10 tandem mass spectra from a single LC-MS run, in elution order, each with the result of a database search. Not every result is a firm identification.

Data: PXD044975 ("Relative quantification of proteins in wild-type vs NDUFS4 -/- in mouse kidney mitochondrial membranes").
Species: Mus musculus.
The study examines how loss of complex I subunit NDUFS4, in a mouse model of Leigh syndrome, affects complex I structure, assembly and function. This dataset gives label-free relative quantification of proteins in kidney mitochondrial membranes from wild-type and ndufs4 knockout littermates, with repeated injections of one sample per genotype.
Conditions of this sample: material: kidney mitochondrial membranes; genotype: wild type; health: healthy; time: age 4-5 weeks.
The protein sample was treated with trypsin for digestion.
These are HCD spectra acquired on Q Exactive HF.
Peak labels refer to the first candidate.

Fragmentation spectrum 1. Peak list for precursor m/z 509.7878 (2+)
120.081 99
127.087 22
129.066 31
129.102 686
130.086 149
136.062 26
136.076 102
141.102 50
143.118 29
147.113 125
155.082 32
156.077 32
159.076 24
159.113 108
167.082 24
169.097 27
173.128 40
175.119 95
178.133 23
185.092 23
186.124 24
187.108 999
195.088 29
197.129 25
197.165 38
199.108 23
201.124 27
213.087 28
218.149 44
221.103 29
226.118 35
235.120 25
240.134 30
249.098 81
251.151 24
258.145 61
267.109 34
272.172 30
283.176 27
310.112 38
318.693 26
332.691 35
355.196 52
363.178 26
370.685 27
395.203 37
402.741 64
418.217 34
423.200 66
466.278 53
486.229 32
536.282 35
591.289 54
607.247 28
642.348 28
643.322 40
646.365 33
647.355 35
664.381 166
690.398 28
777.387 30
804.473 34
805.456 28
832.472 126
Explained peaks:
  169.097 y2-H2O
  187.108 y2
  240.134 y3-H2O
  258.145 y3
  332.691 b6(2+)
  355.196 y4
  363.178 GHPA internal
  423.200 LDGH internal
  646.365 b6-H2O
  647.355 b6-NH3
  664.381 b6
  777.387 y8
  804.473 a8
  832.472 b8
Putative peptide: KLLDGHPAPA 65%

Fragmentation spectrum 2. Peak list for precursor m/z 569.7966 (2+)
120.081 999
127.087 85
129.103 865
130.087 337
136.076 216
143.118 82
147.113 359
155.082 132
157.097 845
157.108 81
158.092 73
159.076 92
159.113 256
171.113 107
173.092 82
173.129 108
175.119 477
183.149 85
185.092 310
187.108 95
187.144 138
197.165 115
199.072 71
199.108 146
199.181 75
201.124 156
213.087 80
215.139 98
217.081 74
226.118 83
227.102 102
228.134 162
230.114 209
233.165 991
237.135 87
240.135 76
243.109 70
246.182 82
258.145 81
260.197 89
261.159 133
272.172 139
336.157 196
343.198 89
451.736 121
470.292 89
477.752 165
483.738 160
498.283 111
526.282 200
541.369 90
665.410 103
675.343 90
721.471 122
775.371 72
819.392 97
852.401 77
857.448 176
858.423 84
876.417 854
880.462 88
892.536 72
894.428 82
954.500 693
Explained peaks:
  157.097 a2
  157.108 y1-H2O
  158.092 y1-NH3
  175.119 y1
  185.092 b2
  272.172 y2
  477.752 y9(2+)
  526.282 y10(2+)
  857.448 y8
  954.500 y9
Putative peptide: SPPGSENVVPR 99%
Monoisotopic mass: 1137.5778 Da | Specificity: one end was not made by the enzyme

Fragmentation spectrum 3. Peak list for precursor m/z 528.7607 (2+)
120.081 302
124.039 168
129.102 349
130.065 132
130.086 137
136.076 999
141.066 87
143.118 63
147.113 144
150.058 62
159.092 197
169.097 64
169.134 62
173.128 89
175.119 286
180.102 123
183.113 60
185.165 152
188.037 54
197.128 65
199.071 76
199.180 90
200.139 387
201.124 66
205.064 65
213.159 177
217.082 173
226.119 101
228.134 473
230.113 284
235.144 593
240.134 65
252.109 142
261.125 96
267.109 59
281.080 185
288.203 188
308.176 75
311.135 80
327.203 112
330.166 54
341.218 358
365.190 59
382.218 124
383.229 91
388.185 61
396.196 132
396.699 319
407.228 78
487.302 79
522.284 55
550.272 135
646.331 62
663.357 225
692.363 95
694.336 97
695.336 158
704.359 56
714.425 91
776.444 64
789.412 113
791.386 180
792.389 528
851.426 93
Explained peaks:
  217.082 y2-CH4SO
  252.109 b2
  281.080 y2
  330.166 y3-CH4SO
  550.272 b5
  646.331 b6-NH3
  663.357 b6
  776.444 b7
Putative peptide: NHQGLLLM[Oxidation]D 55%

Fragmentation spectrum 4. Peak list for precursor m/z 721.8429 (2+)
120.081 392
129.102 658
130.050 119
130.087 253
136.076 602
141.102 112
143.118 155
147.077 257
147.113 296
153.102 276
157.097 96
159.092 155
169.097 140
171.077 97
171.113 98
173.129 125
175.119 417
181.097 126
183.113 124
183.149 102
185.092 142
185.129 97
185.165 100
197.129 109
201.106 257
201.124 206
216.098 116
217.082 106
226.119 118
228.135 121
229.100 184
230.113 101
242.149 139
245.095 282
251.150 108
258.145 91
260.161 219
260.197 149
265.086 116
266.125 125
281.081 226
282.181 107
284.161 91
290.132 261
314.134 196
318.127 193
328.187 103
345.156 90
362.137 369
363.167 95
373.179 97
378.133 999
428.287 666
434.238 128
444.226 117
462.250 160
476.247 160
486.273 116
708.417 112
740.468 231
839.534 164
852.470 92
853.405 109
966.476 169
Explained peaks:
  217.082 y2-CH4SO
  266.125 b2
  281.081 y2
  314.134 y3-CH4SO
  378.133 y3
  853.405 b7
  966.476 b8
Putative peptide: HQQQSMLLVPM[Oxidation]D 40%

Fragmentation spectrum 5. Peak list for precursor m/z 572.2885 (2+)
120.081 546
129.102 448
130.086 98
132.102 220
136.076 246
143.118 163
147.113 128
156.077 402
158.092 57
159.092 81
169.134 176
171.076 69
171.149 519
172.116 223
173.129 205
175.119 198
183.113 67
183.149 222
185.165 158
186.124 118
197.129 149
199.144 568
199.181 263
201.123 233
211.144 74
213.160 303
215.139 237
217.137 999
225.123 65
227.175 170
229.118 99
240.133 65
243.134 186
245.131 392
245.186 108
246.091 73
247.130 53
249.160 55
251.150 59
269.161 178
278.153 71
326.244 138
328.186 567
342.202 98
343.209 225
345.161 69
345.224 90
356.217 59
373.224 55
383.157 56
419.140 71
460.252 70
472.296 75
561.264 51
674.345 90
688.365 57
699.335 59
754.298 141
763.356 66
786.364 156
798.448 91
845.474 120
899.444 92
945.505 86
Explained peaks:
  156.077 y1
  217.137 a2
  245.131 b2
  251.150 y2-H2O
  269.161 y2
  328.186 DVL internal
  419.140 SSED internal
  699.335 y6
  786.364 y7
  899.444 y8
Putative peptide: MLISSEDVLH 80%

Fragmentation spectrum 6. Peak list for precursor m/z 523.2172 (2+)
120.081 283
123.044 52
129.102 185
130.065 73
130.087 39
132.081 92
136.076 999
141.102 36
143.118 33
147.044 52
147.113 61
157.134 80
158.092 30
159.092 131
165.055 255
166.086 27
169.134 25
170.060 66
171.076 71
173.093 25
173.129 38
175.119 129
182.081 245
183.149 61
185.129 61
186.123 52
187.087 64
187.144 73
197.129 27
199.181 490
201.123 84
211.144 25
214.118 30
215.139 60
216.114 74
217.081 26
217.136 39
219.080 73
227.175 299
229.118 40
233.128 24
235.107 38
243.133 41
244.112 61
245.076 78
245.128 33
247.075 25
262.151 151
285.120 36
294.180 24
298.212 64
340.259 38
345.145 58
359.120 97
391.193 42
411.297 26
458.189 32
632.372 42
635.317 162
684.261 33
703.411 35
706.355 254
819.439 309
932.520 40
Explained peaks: no assignments
Putative peptide: unassigned

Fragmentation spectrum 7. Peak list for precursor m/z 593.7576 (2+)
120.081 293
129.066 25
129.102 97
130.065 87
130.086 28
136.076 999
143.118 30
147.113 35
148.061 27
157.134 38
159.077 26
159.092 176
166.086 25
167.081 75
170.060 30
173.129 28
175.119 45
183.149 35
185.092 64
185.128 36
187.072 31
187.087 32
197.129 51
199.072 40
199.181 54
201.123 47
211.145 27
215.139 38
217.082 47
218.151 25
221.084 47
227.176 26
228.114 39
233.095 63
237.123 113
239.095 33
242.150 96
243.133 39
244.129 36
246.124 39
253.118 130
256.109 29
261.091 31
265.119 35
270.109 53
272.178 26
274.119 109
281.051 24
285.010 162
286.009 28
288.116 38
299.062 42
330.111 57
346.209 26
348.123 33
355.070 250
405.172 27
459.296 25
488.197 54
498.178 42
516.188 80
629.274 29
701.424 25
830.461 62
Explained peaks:
  136.076 imm. Y
  159.092 imm. W
  233.095 a2
  253.118 y2
  261.091 b2
  330.111 b3-H2O
  348.123 b3
  516.188 b4-H2O
  629.274 b5-H2O
Putative peptide: EMSWIADTYA 30%

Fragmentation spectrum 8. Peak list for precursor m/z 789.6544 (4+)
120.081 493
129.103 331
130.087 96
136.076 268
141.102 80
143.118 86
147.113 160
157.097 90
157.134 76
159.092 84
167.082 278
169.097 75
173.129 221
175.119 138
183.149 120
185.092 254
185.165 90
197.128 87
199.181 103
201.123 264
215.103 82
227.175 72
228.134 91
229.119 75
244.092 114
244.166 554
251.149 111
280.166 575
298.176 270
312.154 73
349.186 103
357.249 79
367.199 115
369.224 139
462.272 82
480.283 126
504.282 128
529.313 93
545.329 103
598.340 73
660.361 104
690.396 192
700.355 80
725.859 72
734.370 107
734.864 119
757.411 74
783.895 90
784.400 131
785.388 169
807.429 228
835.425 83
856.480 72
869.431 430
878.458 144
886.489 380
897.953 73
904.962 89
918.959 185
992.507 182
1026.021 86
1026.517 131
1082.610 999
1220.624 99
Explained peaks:
  120.081 imm. F
  129.103 y1-H2O
  130.087 y1-NH3
  141.102 a2
  147.113 y1
  169.097 b2
  244.166 y2
  357.249 y3
  545.329 y5
  660.361 y6
  734.370 b14(2+)
  783.895 b15(2+)
  784.400 b15(2+) iso1
  785.388 p-NH3(4+)
  807.429 y7
  869.431 b18(2+)
  878.458 y8
  918.959 b19(2+)
  992.507 y9
  1026.021 b21(2+)
  1026.517 b21(2+) iso1
  1220.624 y11
Putative peptide: APHLEEPHLGLESGVGGGVVDLNAFDSTLPK 99%
Monoisotopic mass: 3154.5935 Da | Specificity: one end was not made by the enzyme

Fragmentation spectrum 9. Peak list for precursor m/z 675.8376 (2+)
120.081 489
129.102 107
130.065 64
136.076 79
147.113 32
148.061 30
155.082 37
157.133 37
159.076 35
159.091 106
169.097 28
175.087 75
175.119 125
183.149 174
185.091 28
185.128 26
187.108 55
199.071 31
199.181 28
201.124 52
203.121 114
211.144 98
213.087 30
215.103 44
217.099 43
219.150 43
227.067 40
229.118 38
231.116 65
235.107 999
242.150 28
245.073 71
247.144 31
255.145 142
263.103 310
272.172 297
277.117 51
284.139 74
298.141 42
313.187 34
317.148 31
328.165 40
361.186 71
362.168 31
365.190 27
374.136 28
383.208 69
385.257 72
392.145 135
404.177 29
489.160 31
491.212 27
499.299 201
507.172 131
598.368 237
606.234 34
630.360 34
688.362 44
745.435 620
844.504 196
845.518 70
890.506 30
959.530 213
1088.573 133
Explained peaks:
  120.081 imm. F
  175.119 y1
  183.149 IP-CO internal
  187.108 DV-CO internal
  211.144 IP internal
  215.103 DV internal
  219.150 VF-CO internal
  235.107 a2
  247.144 VF internal
  255.145 y2-NH3
  263.103 b2
  272.172 y2
  277.117 FE internal
  361.186 FVN internal
  362.168 DVF internal
  374.136 b3-H2O
  385.257 y3
  392.145 b3
  489.160 b4-H2O
  491.212 FEDV internal
  499.299 y4
  507.172 b4
  598.368 y5
  745.435 y6
  844.504 y7
  959.530 y8
  1088.573 y9
Putative peptide: DFEDVFVNIPR 99%
Monoisotopic mass: 1349.6616 Da | Specificity: one end was not made by the enzyme

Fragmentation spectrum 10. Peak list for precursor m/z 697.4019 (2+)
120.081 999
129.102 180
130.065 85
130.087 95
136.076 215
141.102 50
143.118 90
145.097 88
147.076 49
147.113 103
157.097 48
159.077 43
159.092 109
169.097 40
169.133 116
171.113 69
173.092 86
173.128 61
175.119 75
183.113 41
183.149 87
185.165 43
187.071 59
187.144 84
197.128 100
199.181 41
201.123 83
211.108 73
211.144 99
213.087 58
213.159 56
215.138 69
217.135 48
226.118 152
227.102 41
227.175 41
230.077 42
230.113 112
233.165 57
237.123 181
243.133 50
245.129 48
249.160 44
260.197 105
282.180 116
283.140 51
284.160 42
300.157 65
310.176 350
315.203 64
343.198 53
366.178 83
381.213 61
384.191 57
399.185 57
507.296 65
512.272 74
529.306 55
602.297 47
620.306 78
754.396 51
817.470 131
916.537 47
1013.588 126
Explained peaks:
  129.102 y1-H2O
  130.087 y1-NH3
  147.113 y1
  183.113 a2
  211.108 b2
  260.197 y2
  282.180 a3
  284.160 PVS internal
  310.176 b3
  381.213 b4
  399.185 PVSD internal
  507.296 y9(2+)
  512.272 PVSDI internal
  817.470 y7
  916.537 y8
  1013.588 y9
Putative peptide: LN[Ammonia-loss]VAPVSDIIEIK 70%